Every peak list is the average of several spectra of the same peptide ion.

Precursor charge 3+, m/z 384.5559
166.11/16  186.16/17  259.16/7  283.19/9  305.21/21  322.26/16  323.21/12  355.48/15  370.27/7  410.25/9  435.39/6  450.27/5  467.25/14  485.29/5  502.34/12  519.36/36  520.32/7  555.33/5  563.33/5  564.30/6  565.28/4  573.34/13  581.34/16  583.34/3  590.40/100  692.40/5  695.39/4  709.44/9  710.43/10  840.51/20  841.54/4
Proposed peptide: VLVLHANSGNK, probability 90%
Molecular formula: C50H86N16O15 | Theoretical neutral mass: 1150.6459 Da | Order not shown by the fragments: V1-V3, L4-H5, N7-K11
Ion assignments:
166.11/16[unassigned]  186.16/17[unassigned]  259.16/7[unassigned]  283.19/9[unassigned]  305.21/21[unassigned]  322.26/16[unassigned]  323.21/12[unassigned]  355.48/15[y7-H2O++]  370.27/7[unassigned]  410.25/9[unassigned]  435.39/6[unassigned]  450.27/5[unassigned]  467.25/14[unassigned]  485.29/5[unassigned]  502.34/12[y5-NH3]  519.36/36[y5]  520.32/7[y5 M+1]  555.33/5[unassigned]  563.33/5[unassigned]  564.30/6[unassigned]  565.28/4[unassigned]  573.34/13[y6-NH3]  581.34/16[unassigned]  583.34/3[unassigned]  590.40/100[y6]  692.40/5[unassigned]  695.39/4[unassigned]  709.44/9[y7-H2O]  710.43/10[y7-NH3]  840.51/20[y8]  841.54/4[y8 M+1]

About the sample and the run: Species of origin: Zea mays. MS2 fragmentation method: HCD. Fragment masses are of low resolution, good to about 0.5 m/z.